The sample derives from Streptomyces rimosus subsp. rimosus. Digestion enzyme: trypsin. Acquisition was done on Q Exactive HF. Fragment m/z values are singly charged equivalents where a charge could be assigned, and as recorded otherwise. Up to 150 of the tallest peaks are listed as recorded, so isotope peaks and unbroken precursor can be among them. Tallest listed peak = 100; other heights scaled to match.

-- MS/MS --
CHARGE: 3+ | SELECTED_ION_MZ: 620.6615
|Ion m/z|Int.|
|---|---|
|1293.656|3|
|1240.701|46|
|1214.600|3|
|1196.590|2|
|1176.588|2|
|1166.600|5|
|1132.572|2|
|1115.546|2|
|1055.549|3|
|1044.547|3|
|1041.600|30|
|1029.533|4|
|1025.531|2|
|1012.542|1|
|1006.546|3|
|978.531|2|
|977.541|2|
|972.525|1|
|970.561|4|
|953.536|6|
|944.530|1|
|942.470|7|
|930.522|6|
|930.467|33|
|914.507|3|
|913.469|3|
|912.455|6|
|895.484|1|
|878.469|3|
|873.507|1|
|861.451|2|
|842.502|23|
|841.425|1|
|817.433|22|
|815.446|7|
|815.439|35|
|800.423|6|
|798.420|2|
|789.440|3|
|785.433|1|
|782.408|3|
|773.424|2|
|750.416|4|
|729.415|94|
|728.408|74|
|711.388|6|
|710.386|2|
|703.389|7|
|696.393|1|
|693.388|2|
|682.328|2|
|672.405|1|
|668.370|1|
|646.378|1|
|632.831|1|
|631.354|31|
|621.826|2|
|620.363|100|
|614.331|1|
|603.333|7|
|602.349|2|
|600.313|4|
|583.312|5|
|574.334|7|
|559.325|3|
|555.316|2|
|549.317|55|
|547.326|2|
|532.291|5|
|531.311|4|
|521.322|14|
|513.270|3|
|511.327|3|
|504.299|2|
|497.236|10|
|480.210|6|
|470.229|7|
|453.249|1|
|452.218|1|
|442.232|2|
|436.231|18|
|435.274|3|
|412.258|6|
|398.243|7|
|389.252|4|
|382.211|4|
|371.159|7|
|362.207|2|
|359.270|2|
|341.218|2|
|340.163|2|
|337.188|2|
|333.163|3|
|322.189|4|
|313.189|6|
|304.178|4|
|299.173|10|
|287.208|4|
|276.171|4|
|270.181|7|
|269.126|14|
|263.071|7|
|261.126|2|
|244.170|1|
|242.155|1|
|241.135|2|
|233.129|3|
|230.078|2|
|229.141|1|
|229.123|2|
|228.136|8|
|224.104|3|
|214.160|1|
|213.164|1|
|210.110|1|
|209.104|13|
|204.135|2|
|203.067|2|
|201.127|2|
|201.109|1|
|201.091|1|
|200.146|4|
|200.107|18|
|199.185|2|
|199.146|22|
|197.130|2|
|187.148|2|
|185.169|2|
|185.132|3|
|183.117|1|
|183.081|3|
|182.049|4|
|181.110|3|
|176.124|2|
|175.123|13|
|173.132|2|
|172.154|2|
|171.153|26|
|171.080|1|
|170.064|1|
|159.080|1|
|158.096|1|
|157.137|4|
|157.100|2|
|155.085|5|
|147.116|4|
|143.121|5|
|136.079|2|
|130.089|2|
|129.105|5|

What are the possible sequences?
{"HALNLPGNLDSPGGQLTR": "almost certain"}

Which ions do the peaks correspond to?
158.096 (y1-NH3), 181.110 (a2), 209.104 (b2), 269.126 (internal-PGN), 276.171 (y2), 299.173 (internal-ALN), 304.178 (b3-H2O), 322.189 (b3), 340.163 (internal-PGGQ), 341.218 (internal-LNL), 382.211 (internal-NLPG), 389.252 (y3), 412.258 (internal-ALNL), 436.231 (b4), 453.249 (internal-PGGQL), 497.236 (internal-PGNLD), 513.270 (y10-H2O²⁺), 521.322 (a5), 531.311 (b5-H2O), 532.291 (b5-NH3), 549.317 (b5), 574.334 (y5), 614.331 (y6-NH3), 631.354 (y6), 703.389 (b7), 728.408 (y7), 789.440 (a8), 798.420 (y8-NH3), 815.439 (y8), 817.433 (b8), 912.455 (y9-H2O), 930.467 (y9), 930.522 (b9), 1115.546 (b11-NH3), 1132.572 (b11), 1293.656 (y13-H2O)

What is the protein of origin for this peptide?
Maleylpyruvate isomerase family mycothiol-dependent enzyme (SRIMR7_20165, A0ABY3Z2C9), residues 154 to 171.

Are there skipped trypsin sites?
Zero missed sites.

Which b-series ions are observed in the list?
b2, b3, b4, b5, b7, b8, b9 and b11.

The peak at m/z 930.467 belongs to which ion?
Assignment for m/z 930.467: y9, i.e. the last 9 residues (DSPGGQLTR), charge 1+.